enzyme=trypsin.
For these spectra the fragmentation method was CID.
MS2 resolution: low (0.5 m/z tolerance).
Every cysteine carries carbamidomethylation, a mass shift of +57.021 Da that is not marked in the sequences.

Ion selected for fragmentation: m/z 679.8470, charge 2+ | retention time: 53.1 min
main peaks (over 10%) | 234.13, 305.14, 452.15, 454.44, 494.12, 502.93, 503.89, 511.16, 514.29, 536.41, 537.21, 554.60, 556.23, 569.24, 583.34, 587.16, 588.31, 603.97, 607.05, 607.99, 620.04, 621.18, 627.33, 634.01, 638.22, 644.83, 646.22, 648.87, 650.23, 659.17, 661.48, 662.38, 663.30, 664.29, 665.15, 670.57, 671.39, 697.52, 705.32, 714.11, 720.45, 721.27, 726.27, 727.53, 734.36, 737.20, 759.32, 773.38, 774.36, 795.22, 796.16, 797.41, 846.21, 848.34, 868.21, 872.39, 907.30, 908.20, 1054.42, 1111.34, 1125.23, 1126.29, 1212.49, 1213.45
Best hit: [Gln->pyro-Glu]-QGADRPLWFASK [99%]
Mods: cyclisation to pyroglutamate on the N-terminus; Precursor mass error: +1.1 ppm; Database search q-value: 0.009; Precursor neutral mass: 1357.679 Da; Stretches of unproven order: Q1-D4, P6-L7
Ion assignments:
y2 234.13
y3 305.14
y4 452.15
b5-NH3 494.12
y8++ 502.93
b5 511.16
y5-NH3 621.18
y5 638.22
y7 848.34
b8 907.30
b8 isotope 908.20
b9 1054.42
b11 1212.49
b11 isotope 1213.45